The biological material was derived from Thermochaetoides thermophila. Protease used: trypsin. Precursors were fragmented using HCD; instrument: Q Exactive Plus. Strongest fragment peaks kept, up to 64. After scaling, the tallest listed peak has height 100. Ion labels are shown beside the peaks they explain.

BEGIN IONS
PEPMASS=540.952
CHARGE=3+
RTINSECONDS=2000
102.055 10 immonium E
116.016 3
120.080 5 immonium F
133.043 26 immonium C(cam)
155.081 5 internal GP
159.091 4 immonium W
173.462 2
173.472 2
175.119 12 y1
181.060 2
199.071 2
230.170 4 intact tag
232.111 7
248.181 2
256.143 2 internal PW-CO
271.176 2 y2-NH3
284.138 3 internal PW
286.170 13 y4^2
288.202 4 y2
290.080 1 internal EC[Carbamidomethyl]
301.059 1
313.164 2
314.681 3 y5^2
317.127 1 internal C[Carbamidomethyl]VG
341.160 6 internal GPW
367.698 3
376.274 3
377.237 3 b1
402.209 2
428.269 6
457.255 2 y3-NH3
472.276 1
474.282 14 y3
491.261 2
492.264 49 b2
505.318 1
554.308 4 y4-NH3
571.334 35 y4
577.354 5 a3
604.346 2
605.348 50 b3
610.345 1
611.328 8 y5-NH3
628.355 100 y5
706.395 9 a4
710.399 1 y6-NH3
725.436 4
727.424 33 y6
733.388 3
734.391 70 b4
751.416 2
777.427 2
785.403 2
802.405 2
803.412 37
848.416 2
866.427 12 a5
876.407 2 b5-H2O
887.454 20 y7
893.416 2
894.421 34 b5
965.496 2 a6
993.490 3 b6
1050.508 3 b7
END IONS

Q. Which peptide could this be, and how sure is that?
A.
1. [TMT6plex]-FDLEC[Carbamidomethyl]VGPWLR [99%]

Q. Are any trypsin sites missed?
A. None were missed.

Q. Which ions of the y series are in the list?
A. y1, y2, y3, y4, y5, y6 and y7.

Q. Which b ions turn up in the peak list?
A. b1, b2, b3, b4, b5, b6 and b7.